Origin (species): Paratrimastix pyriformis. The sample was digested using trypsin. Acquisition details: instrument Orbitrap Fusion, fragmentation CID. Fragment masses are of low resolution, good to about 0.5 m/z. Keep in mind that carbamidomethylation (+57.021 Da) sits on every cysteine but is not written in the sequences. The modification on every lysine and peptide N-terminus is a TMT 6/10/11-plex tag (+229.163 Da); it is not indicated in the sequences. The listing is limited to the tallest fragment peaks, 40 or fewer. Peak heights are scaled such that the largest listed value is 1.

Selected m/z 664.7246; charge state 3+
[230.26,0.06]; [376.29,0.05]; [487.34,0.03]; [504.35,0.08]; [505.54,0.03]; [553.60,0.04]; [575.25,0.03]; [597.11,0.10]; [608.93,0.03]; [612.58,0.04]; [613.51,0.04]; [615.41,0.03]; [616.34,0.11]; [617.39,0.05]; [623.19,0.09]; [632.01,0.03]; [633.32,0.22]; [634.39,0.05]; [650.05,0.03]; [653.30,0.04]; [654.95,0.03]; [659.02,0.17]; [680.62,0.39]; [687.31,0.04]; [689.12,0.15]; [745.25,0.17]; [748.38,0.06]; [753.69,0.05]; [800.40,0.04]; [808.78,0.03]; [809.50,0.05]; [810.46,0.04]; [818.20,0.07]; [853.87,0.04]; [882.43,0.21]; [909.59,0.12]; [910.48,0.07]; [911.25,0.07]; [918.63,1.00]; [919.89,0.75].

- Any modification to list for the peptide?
  No.

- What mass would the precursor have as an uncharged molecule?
  Take the m/z, subtract 1.00728, multiply what remains by 3, and you get 1991.152 Da.

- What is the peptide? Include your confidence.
  GSLEALSKDEQK
Probability correct: 99%

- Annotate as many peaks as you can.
  y1	376.29
y2	504.35
y3	633.32
y4	748.38
y6^2	597.11
y7^2	653.30
y8^2	689.12
b4	616.34
b5	687.31
b8^2	623.19
b9^2	680.62
b10^2	745.25
y3-18	615.41
parent-18^3	659.02
y2 M+1	505.54
b4 M+1	617.39
y3 M+1	634.39

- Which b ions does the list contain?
  b4, b5, b8, b9 and b10.

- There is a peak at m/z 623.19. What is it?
  Ion b8^2 is the peak at m/z 623.19: the first 8 residues (GSLEALSK), charge 2+.

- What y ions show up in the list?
  y1, y2, y3, y4, y6, y7 and y8.